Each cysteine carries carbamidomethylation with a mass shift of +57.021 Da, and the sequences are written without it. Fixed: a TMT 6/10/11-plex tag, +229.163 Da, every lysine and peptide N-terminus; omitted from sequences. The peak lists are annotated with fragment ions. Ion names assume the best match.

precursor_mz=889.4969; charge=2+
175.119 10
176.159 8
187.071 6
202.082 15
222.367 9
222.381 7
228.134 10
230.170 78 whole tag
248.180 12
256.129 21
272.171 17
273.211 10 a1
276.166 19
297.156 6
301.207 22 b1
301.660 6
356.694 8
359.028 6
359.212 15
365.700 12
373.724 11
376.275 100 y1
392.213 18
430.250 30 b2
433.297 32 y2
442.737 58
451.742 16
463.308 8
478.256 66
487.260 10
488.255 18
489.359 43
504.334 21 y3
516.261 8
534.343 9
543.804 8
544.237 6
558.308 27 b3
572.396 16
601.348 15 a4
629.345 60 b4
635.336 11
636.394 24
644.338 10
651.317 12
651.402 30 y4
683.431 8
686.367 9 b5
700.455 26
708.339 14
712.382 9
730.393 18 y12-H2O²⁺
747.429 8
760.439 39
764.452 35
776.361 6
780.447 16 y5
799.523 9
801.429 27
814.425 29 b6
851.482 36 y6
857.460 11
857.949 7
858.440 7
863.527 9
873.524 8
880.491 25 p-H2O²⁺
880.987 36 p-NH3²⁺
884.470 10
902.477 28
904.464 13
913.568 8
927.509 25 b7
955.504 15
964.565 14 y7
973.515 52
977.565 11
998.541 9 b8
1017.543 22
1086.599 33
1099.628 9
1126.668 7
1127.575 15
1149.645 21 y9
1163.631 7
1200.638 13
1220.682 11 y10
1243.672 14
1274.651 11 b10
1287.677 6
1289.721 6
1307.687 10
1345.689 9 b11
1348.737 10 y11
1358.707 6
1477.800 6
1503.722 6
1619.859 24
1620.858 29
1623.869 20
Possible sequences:
* AEQAGQIAEFAGK [very high, 99%]
Mods: only the fixed ones; Precursor mass error: +0.9 ppm; Share of listed intensity explained: 38%; Neutral mass: 1776.979 Da
Probably co-isolated: DNGITATAINSAGSGENVQM[+15.9949]LK, charge 3, m/z 889.14; its peaks: y2 489.359, b3 516.261, y3 636.394, y4 764.452, b6 801.429, y5 863.527, b7 902.477, b8 973.515, y6 977.565, b9 1086.599, y8 1163.631, b10 1200.638, b11 1287.677, y10 1307.687, b12 1358.707

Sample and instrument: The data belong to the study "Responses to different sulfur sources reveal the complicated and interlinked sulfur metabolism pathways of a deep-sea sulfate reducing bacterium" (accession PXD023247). Sample origin: Oceanidesulfovibrio marinus. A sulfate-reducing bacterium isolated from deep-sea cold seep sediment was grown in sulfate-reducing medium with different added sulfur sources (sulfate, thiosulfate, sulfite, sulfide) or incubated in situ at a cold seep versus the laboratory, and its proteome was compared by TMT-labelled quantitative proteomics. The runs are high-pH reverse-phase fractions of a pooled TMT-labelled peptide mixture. Conditions of this sample: run type: fraction series; strain: CS1; material: cells. The proteins had been digested by trypsin. Recorded with HCD fragmentation (instrument: Q Exactive Plus).